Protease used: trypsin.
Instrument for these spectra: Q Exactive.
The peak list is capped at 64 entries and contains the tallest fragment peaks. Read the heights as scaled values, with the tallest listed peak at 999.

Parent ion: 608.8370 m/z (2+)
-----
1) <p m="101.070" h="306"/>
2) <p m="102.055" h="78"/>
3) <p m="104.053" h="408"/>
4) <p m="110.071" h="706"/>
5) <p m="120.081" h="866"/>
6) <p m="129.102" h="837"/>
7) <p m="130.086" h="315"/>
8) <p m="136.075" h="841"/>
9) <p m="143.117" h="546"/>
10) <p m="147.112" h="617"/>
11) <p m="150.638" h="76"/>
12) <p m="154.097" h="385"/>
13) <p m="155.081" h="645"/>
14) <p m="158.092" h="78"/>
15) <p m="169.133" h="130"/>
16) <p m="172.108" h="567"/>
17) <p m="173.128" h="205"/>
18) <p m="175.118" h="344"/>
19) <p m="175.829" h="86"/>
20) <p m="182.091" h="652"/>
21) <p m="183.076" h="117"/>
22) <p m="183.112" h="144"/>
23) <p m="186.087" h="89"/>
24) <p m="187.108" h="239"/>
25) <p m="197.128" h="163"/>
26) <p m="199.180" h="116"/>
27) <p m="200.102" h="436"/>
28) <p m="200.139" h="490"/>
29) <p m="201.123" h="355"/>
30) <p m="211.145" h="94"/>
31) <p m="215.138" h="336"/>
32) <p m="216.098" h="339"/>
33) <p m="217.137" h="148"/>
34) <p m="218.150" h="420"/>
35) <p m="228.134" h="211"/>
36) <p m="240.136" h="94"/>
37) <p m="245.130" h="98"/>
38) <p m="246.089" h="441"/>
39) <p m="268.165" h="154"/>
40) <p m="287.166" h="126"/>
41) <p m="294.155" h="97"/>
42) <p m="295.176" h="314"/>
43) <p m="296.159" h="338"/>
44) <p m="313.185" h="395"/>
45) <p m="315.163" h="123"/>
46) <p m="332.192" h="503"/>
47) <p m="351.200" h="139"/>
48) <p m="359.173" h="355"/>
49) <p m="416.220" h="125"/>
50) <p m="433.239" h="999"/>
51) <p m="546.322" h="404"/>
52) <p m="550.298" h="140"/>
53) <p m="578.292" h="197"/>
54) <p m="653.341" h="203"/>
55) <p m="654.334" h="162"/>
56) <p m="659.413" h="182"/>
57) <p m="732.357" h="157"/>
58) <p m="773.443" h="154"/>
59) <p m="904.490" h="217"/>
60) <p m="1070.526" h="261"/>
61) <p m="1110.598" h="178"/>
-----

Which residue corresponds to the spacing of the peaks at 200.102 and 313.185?
A gap of 113.083 fits leucine or isoleucine (L/I), residue mass 113.084.

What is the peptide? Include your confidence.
{"QALMNILTNAK": "secure, 99%"}

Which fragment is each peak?
101.070 a1 | 104.053 immonium M | 129.102 y1-H2O | 130.086 y1-NH3 | 147.112 y1 | 158.092 int NA-CO | 172.108 a2 | 182.091 b2-H2O | 183.076 b2-NH3 | 186.087 int NA | 197.128 int LT-H2O | 200.102 b2 | 200.139 y2-H2O | 201.123 y2-NH3 | 215.138 int LT | 216.098 int TN | 217.137 int LM-CO | 218.150 y2 | 228.134 int NI | 245.130 int LM | 246.089 int MN | 295.176 b3-H2O | 296.159 b3-NH3 | 313.185 b3 | 315.163 y3-NH3 | 332.192 y3 | 359.173 int LMN | 433.239 y4 | 546.322 y5 | 653.341 b6-H2O | 659.413 y6 | 773.443 y7 | 904.490 y8

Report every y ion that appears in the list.
y1, y2, y3, y4, y5, y6, y7 and y8.

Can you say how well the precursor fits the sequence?
Compared with the calculated m/z (608.8395), the error amounts to -4.2 ppm.

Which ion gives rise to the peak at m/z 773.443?
At m/z 773.443: y7, corresponding to the last 7 residues (NILTNAK), charge 1+.

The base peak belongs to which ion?
Assignment for m/z 433.239: y4, i.e. the last 4 residues (TNAK), charge 1+.